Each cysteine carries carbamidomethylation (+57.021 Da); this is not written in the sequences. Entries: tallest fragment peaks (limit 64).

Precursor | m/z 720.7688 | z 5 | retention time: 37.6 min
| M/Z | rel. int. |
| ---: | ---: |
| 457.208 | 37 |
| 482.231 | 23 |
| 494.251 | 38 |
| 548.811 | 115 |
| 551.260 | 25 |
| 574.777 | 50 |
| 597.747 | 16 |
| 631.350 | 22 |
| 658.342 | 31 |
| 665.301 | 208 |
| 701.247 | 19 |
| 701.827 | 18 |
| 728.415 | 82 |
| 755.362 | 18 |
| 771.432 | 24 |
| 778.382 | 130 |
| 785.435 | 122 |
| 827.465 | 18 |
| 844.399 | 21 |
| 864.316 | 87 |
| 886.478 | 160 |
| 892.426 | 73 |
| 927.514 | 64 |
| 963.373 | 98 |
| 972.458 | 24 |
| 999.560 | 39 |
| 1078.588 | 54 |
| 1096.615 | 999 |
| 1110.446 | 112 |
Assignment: HAGDLGNINANADGVAETTIVDNQIPLTGPNSVVGR (0.90)
Monoisotopic mass: 3598.7976 Da | Mass error: +2.8 ppm | Bond coverage: 12 of 35 | Protein: Superoxide dismutase [Cu-Zn] 2, chloroplastic (CSD2, O78310) | Protein positions: 142-177 | Neutral mass: 3598.808 Da | Residues whose order the peaks leave open: H1-G6, N11-A12, D13-I25, N31-R36
Explained peaks: 631.350 (y6), 728.415 (y7 +P), 785.435 (y8 +G), 886.478 (y9 +T), 999.560 (y10 +L), 1096.615 (y11 +P), 548.811 (y11²⁺), 551.260 (b6), 665.301 (b7 +N), 778.382 (b8 +I), 892.426 (b9 +N), 482.231 (b10²⁺ +A), 574.777 (b12²⁺ +NA), 1078.588 (y11-H2O), 701.827 (b15-NH3²⁺), 457.208 (int(VDNQ))

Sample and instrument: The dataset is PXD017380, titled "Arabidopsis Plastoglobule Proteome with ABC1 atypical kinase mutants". Sample from Arabidopsis thaliana. The sample: strain: Col-0; time: 2.5 weeks growth; medium: soil, 16 hour photoperiod. Proteolysis was carried out with trypsin. The instrument was Q Exactive.